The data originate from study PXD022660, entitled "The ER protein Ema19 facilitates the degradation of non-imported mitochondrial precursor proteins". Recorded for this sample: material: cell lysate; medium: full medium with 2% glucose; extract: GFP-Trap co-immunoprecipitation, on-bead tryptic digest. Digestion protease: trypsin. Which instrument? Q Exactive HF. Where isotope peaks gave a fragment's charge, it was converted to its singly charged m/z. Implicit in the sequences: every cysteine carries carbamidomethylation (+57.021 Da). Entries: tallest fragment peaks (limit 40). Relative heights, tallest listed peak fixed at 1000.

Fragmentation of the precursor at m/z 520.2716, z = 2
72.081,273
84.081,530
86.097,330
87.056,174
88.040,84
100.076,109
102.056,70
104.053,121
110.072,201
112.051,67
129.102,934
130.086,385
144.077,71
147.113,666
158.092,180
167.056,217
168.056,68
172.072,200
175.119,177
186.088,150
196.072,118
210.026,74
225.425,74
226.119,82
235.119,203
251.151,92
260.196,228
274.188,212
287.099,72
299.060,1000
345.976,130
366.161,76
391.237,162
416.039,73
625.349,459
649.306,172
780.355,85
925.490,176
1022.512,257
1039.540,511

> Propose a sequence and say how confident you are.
{"NGDKPHMLK": "very strong, 99%"}

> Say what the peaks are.
129.10 is y1-H2O; 147.11 is y1; 84.08 is immonium K-NH3; 1039.54 is prec; 625.35 is y5; 130.09 is y1-NH3; 86.10 is immonium L/I; 260.20 is y2; 110.07 is immonium H; 172.07 is b2; 925.49 is y8; 87.06 is a1; 649.31 is b6; 391.24 is y3; 104.05 is immonium M; 88.04 is immonium D; 366.16 is int(PHM); 287.10 is b3; 144.08 is a2

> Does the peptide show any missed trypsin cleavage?
Missed cleavages: none.

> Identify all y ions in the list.
y1, y2, y3, y5 and y8.